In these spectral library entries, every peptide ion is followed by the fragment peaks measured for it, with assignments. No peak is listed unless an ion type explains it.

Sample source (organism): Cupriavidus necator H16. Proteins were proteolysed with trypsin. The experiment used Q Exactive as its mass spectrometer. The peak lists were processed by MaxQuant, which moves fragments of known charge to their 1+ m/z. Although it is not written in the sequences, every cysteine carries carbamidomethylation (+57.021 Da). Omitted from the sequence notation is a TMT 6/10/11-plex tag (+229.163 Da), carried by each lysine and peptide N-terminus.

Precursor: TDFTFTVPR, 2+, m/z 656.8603
112.088 (9.2) (imm R-NH3)
120.082 (35.9) (imm F)
158.093 (9.7) (y1-NH3)
175.120 (23.9) (y1)
230.172 (52.6) (cleaved tag)
255.147 (32.8) (y2-NH3)
272.174 (22.6) (y2)
303.225 (4.1) (a1)
331.220 (7.2) (b1)
371.242 (4.5) (y3)
446.247 (23.3) (b2)
593.315 (9.1) (b3)
676.349 (4.7) (b4-H2O)
694.363 (18.4) (b4)
841.432 (12.0) (b5)
867.475 (22.6) (y7)
924.469 (16.3) (b6-H2O)
942.480 (15.8) (b6)
982.501 (6.2) (y8)
1312.714 (100.0) (precursor)
Probability: 99%

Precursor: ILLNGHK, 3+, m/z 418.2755
110.072 (93.8) (imm H)
167.094 (8.6) (internal-GH-CO)
195.089 (5.9) (internal-GH)
230.171 (100.0) (cleaved tag)
315.261 (18.7) (a1)
343.256 (41.8) (b1)
376.278 (91.9) (y1)
456.340 (46.9) (b2)
513.338 (36.2) (y2)
569.423 (19.0) (b3)
570.358 (14.6) (y3)
667.375 (5.9) (y4-NH3)
683.467 (10.9) (b4)
740.489 (11.3) (b5)
Probability: 99%

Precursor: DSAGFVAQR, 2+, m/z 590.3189
101.072 (3.3) (imm Q)
112.088 (5.3) (imm R-NH3)
120.082 (5.9) (imm F)
158.093 (4.7) (y1-NH3)
175.120 (25.8) (y1)
230.172 (30.0) (cleaved tag)
286.153 (2.4) (y2-NH3)
345.199 (12.1) (b1)
560.290 (7.3) (b4)
679.361 (4.1) (a5)
707.358 (15.9) (b5)
806.425 (6.7) (b6)
835.447 (14.0) (y8)
877.462 (4.4) (b7)
1179.634 (100.0) (precursor)
Probability: 99%

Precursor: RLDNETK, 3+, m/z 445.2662
102.056 (7.7) (imm E)
193.641 (7.6) (b1²⁺)
230.172 (15.8) (cleaved tag)
356.205 (2.2) (b4-NH3²⁺)
364.719 (3.4) (b4²⁺)
376.278 (25.2) (y1)
439.265 (2.5) (precursor-H2O³⁺)
477.326 (17.9) (y2)
482.331 (5.7) (b2-NH3)
499.358 (2.7) (b2)
597.359 (11.3) (b3-NH3)
606.369 (4.0) (y3)
614.386 (74.0) (b3)
711.401 (6.5) (b4-NH3)
720.412 (13.6) (y4)
829.478 (11.4) (a5)
840.445 (2.4) (b5-NH3)
857.472 (8.3) (b5)
930.523 (3.8) (a6)
958.520 (2.3) (b6)
1333.792 (100.0) (precursor)
Probability: 99%

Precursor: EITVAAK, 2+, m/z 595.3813
102.056 (4.9) (imm E)
230.171 (39.9) (cleaved tag)
331.219 (11.2) (a1)
359.214 (28.1) (b1)
376.277 (12.7) (y1)
444.303 (5.6) (a2)
447.314 (9.2) (y2)
472.298 (15.3) (b2)
518.352 (12.2) (y3)
573.346 (10.9) (b3)
617.420 (5.4) (y4)
672.415 (9.4) (b4)
718.468 (9.9) (y5)
743.453 (9.1) (b5)
814.492 (3.8) (b6)
831.548 (5.0) (y6)
1189.757 (100.0) (precursor)
Probability: 99%